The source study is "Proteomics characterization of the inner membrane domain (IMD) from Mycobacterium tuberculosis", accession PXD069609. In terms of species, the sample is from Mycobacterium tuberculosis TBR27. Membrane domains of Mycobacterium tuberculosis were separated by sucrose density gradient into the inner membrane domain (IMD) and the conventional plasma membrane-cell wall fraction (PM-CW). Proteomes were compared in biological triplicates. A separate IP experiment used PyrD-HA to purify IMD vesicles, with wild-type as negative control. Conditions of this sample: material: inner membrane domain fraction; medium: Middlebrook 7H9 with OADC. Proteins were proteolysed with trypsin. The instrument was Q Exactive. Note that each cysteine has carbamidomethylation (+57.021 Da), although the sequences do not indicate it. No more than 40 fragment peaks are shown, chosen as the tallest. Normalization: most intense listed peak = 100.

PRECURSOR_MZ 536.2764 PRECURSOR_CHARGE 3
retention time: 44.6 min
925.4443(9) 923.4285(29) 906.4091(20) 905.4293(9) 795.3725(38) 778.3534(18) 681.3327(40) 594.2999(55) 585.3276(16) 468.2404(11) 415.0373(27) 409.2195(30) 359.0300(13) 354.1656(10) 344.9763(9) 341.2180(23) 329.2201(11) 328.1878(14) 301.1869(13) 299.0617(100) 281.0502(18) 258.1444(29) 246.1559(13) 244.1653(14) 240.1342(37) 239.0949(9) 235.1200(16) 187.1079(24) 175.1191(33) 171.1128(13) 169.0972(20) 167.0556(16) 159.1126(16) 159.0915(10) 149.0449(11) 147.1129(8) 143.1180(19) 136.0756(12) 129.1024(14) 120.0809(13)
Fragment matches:
ion	m/z
y(1)	175.1191
y(2)	246.1559
y(3)	409.2195
y(5)	594.2999
y(6)	681.3327
y(7)	795.3725
y(9)	923.4285
b(2)	187.1079
b(3)	258.1444
b(6)	585.3276
y(7)-NH3	778.3534
y(9)-H2O	905.4293
y(9)-NH3	906.4091
b(2)-H2O	169.0972
b(3)-H2O	240.1342
a(2)	159.1126
int. AV-CO	143.1180
int. AV	171.1128
int. VLD	328.1878
imm(Y)	136.0756
First choice: VSAVLDVGANSGQYAR, probability 99%
Precursor error: -2.3 ppm | Explained intensity: 58% | Bonds covered: 10 of 15 | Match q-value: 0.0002 | Neutral mass: 1605.807 Da | Residues whose order the peaks leave open: V1-S2, V4-D6, G8-A9, G12-Q13